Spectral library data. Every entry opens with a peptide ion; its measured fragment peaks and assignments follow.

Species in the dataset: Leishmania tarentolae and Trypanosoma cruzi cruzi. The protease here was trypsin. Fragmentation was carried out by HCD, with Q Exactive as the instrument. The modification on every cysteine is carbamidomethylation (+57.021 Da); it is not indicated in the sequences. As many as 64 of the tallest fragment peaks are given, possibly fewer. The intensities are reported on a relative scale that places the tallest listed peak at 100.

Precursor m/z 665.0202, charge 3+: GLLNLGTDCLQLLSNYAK
695.3723/100.0 [y6]; 582.2882/91.8 [y5]; 808.4561/85.3 [y7]; 852.5301/76.2; 143.1180/49.5 [a2]
642.3930/48.2; 228.1341/42.7 [int(LN)]; 381.2131/39.6 [y3]; 586.3675/39.0; 936.5155/32.6 [y8]
473.2824/32.0; 1142.6671/31.0; 919.4898/30.5 [y8-NH3]; 824.5366/30.0; 898.5464/27.3
827.5116/26.0; 171.1128/25.6 [b2]; 398.2398/25.5 [b4]; 217.1332/24.8; 699.4498/24.5
218.1507/23.3 [y2]; 360.1989/22.6; 284.1963/22.4 [b3]; 200.1396/21.8 [y2-H2O]; 245.1282/19.8
147.1127/18.3 [y1]; 444.2262/17.8; 511.3253/17.3 [b5]; 495.2516/16.1 [y4]; 466.3015/15.8
927.4293/15.3 [b9-NH3]; 239.1753/15.1; 365.1451/15.0 [int(SNY)]; 316.1660/14.9; 202.0819/14.6 [int(SN)]
276.0642/13.4 [int(DC)]; 353.2178/13.1; 242.1496/13.0 [int(LQ)]; 1045.6185/12.6; 285.1565/12.5 [int(NLG)]
478.2298/12.5 [y4-NH3]; 494.2964/12.4 [b5-NH3]; 199.1805/12.0 [int(LL-CO)]; 1049.5995/10.6 [y9]; 227.1750/9.9 [int(LL)]
547.2213/9.8; 944.4420/9.6 [b9]; 183.1125/9.5; 246.1277/9.4; 828.5043/8.9
175.1184/8.9; 571.8394/8.6; 436.1841/8.3 [int(SNYA)]; 899.5615/8.1; 909.4174/7.6
289.1614/7.5; 459.7556/7.4 [y8-H2O(2+)]; 770.3861/7.4; 370.2305/7.4; 183.1491/7.3
475.2957/7.1; 483.3284/6.8 [a5]; 529.3111/6.6; 788.3631/6.5
Probability: 99%

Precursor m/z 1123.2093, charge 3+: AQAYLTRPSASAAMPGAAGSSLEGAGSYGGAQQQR
1419.7084/100.0 [b14]; 1179.5511/50.9 [y12]; 1051.4928/47.4 [y10]; 744.3760/34.2 [y7]; 1308.5946/29.2 [y13]
1288.6654/22.6 [b13]; 974.9611/21.8 [y21(2+)]; 1948.9203/21.3 [y21]; 907.4399/19.2 [y8]; 1391.7128/16.9 [a14]
804.4376/15.8 [b7]; 994.4725/15.7 [y9]; 1652.7679/14.3 [y17]; 687.3546/11.6 [y6]; 297.1556/10.7 [int(PGAA)]
770.3685/10.6; 1508.7090/10.5 [y15]; 431.2363/10.4 [y3]; 559.2953/10.0 [y4]; 644.8362/8.9 [b13(2+)]
1715.8561/8.9 [b18]; 1723.8051/8.9 [y18]; 1644.8221/8.6 [b17]; 271.1402/7.4 [b3]; 303.1775/6.8 [y2]
1217.6299/6.5 [b12]; 354.1773/5.6 [int(PGAAG)]; 1595.7438/4.7 [y16]; 898.4282/4.6; 1290.6332/4.4
630.3341/4.3 [y5]; 609.3191/4.2 [b12(2+)]; 1059.5553/4.2 [b10]; 1772.8684/4.2 [b19]; 441.2097/4.1 [int(PGAAGS)]
623.3210/4.1; 965.9542/4.0 [y21-H2O(2+)]; 510.2297/4.0; 1573.7811/3.6 [b16]; 423.1985/3.5
827.3848/3.5; 1089.5704/3.5; 1859.9142/3.5 [b20]; 600.3143/3.3 [b12-H2O(2+)]; 269.1615/3.2
1220.6118/3.1; 1260.6815/3.0; 1018.5381/2.9; 710.3565/2.9 [b14(2+)]; 1146.5950/2.8 [b11]
1149.5704/2.7; 485.2334/2.7 [int(PSASAA)]; 1162.5398/2.6; 742.3867/2.6; 1851.8628/2.6 [y20]
1291.5918/2.5; 641.3401/2.5; 823.4072/2.5; 1931.9047/2.5; 492.2184/2.5
752.3621/2.5; 1687.8513/2.5 [a18]; 1585.2598/2.3; 2190.0745/2.3
Probability: 99%

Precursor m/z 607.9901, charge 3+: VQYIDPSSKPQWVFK
228.1341/100.0 [b2]; 136.0756/78.8 [immonium Y]; 602.3296/65.0 [y10(2+)]; 249.1594/62.2; 804.4398/59.1 [y6]
294.1808/47.3 [y2]; 211.1075/44.8 [b2-NH3]; 283.1438/40.3; 129.1023/39.2 [y1-H2O]; 1203.6515/33.4 [y10]
904.4688/24.9; 147.1127/21.4 [y1]; 903.4671/21.0; 392.1802/20.6 [int(YID)]; 791.3857/20.5
194.0811/18.9; 311.1384/18.5; 277.1539/17.9 [y2-NH3]; 790.3832/17.9; 400.2198/17.3 [int(PSSK)]
391.1981/15.9 [b3]; 910.4778/14.9; 797.9171/13.7 [y13(2+)]; 1318.6790/13.4 [y11]; 659.8420/12.6 [y11(2+)]
1106.5977/12.6 [y9]; 216.1341/12.5 [int(SK)]; 130.0862/12.5 [y1-NH3]; 185.0920/11.3 [int(PS)]; 272.1712/10.7
502.2282/10.7; 1019.5650/10.3 [y8]; 547.2987/9.9; 511.2661/9.5 [int(PQWV)]; 229.1177/9.3 [int(ID)]
200.1394/8.7 [a2]; 264.1340/8.0 [int(QY-CO)]; 579.3286/7.8 [y4]; 412.1968/7.8 [int(PQW)]; 393.2491/7.8 [y3]
932.5341/7.4 [y7]; 292.1290/7.4 [int(QY)]; 159.0915/7.2 [immonium W]; 247.1076/6.8; 130.0653/6.7
226.1186/6.5 [int(PQ)]; 676.3431/6.4; 1025.5029/6.3; 157.0970/6.2 [int(PS-CO)]; 254.1135/6.2 [int(PSS-H2O)]
1057.5431/6.2; 198.1233/5.4 [int(PQ-CO)]; 276.1707/5.4 [y2-H2O]; 811.4093/5.4; 553.8043/5.2 [y9(2+)]
272.1246/5.1 [int(PSS)]; 593.3252/4.9 [y10-H2O(2+)]; 503.2195/4.9; 716.3864/4.9 [y12(2+)]; 853.4358/4.8 [y14-NH3(2+)]
1301.6487/4.8 [y11-NH3]; 183.1129/4.7; 369.1392/4.3; 300.1192/4.0 [int(DPS)]
Probability: 99%

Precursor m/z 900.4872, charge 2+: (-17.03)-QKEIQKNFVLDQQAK
210.0251/100.0; 129.1022/58.2 [y1-H2O]; 702.3801/43.3 [y6]; 178.0533/36.5; 474.2663/33.6 [y4]
175.1188/31.5; 240.1341/30.2 [b2]; 369.1777/29.5 [b3]; 351.1678/29.1 [b3-H2O]; 147.1125/28.9 [y1]
1190.6569/27.8 [y10]; 130.0864/27.6 [y1-NH3]; 589.2958/27.1 [y5]; 457.2414/26.3 [y4-NH3]; 482.2626/25.5 [b4]
948.5215/25.3 [y8]; 1062.5472/23.1 [y9]; 239.1515/21.0; 454.2622/19.1; 480.2051/18.4
738.4130/17.2 [b6]; 478.1749/16.7; 801.4483/15.6 [y7]; 1689.5212/15.1; 355.3467/14.5
1159.6387/13.9; 204.1355/13.5; 218.1497/13.3 [y2]; 181.3363/13.3; 157.0601/13.1
169.5950/12.0; 169.1330/11.5
Probability: 99%